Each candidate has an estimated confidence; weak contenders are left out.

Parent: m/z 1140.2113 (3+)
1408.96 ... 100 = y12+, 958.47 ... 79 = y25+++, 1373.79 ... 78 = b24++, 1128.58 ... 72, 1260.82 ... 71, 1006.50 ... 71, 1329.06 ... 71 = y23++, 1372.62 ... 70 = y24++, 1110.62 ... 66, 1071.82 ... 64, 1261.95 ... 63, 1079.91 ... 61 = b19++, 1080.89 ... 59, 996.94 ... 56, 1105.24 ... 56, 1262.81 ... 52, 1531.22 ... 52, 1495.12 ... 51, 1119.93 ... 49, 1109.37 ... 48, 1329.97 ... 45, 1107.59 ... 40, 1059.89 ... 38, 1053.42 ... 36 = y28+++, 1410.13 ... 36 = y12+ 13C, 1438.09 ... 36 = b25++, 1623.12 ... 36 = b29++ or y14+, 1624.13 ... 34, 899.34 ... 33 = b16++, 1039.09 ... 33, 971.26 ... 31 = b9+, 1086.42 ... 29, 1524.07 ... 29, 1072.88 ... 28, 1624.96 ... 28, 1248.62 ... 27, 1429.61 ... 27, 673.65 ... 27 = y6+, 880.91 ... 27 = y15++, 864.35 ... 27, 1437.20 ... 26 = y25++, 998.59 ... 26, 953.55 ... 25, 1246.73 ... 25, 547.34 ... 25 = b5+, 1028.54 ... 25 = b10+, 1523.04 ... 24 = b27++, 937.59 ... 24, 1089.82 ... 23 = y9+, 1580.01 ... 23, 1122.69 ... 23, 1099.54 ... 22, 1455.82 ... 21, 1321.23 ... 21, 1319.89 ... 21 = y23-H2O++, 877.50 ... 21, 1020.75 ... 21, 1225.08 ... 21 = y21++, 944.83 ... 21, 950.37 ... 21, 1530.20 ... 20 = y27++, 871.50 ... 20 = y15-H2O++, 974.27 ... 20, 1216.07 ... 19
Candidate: TC[+57.0215]VADESHAGC[+57.0215]E[+14.0157]KSLHTLFGDE[+14.0157]LC[+57.0215]KVASLR - 40% / TC[+57.0215]VADESHAGC[+57.0215]EK[+14.0157]SLHTLFGDE[+14.0157]LC[+57.0215]KVASLR - 15% / TC[+57.0215]VADESHAGC[+57.0215]E[+14.0157]KSLHTLFGD[+14.0157]ELC[+57.0215]KVASLR - 10% / TC[+57.0215]VADESHAGC[+57.0215]E[+14.0157]KSLHTLFGDELC[+57.0215]K[+14.0157]VASLR - 5% / other - 30%

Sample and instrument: Derived from Staphylococcus aureus. Sample conditions: genotype: srtA deletion; treatment: albumin bait; extract: albumin pull-down. The digest was prepared with trypsin. The instrument in this experiment was LTQ Orbitrap Elite; ions were fragmented by CID. Fragment m/z values are accurate only to about 0.5.